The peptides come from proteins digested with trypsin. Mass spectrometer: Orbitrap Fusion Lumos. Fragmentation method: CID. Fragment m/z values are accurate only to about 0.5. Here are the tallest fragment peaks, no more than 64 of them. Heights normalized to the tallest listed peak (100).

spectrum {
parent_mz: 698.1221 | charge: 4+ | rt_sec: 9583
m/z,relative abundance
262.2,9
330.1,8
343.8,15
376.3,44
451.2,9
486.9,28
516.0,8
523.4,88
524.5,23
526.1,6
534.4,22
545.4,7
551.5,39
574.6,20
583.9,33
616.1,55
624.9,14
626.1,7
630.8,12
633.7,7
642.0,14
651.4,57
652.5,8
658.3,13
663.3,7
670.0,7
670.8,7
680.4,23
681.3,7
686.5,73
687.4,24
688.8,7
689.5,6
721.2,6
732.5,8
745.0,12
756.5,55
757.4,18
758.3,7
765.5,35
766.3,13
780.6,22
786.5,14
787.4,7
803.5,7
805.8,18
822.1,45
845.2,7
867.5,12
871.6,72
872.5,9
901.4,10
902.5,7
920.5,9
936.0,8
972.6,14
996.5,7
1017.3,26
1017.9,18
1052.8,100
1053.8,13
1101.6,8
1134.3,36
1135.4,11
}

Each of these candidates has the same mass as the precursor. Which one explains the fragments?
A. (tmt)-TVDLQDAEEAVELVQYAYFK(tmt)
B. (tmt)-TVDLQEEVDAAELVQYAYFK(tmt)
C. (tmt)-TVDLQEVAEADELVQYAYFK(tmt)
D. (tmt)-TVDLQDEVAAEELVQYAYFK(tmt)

A.

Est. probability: 99%
Peak identities: 262.2 = y2^2, 343.8 = y3^2, 376.3 = y1, 523.4 = y2, 524.5 = y2 13C, 545.4 = b3, 551.5 = b8^2, 574.6 = y7^2, 616.1 = b9^2, 630.8 = y8^2, 651.4 = b10^2, 658.3 = b4, 686.5 = y3, 687.4 = y3 13C, 745.0 = y10^2, 756.5 = b12-18^2, 765.5 = b12^2, 780.6 = y11^2, 786.5 = b5, 787.4 = b5 13C, 822.1 = b13^2, 845.2 = y12^2, 871.6 = b14^2, 901.4 = b6, 920.5 = y5, 972.6 = b7, 1017.3 = b16^2, 1052.8 = b17^2, 1101.6 = b8, 1134.3 = b18^2